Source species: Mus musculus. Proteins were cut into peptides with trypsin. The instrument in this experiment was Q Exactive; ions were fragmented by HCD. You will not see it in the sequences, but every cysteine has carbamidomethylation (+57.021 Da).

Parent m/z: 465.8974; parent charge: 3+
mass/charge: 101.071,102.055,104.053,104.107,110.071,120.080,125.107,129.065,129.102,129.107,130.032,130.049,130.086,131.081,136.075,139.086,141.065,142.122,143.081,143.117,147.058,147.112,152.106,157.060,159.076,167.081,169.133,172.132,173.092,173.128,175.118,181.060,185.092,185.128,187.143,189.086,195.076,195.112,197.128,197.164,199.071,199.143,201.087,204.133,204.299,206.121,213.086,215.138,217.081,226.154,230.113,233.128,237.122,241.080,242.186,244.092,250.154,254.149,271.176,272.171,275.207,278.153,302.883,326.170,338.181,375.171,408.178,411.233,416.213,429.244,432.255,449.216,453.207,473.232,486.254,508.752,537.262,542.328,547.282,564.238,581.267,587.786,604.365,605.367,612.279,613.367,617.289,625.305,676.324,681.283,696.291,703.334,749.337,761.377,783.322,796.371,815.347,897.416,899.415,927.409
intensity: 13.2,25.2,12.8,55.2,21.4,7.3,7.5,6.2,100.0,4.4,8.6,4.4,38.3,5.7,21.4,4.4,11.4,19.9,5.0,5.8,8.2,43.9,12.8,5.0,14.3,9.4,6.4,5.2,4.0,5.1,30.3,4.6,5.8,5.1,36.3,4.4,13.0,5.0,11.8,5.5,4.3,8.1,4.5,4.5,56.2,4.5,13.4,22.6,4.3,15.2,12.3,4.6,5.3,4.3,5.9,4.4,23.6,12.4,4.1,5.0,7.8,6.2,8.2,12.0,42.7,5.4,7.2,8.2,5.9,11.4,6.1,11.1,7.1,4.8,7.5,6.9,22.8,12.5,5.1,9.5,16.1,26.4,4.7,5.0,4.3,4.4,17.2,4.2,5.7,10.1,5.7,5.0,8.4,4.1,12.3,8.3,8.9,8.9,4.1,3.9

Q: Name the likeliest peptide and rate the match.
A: KAQTLASDQDYR
Est. probability: 0.99

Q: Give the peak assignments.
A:
338.18 y2
175.12 y1
136.08 imm Y
581.27 y4
101.07 imm Q
542.33 b5
783.32 y6
429.24 b4
564.24 y4-NH3
411.23 b4-H2O
453.21 y3
696.29 y5
206.12 b4-H2O++
613.37 b6

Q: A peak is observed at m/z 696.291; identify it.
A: m/z: 696.291 | Ion: y5 | Description: the last 5 residues (DQDYR), charge 1+

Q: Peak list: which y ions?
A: y1, y2, y3, y4, y5 and y6.

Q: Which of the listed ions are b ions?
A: b4, b5 and b6.

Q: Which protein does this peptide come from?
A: Nebulin-related-anchoring protein (Nrap, Q80XB4), residues 1125 to 1136.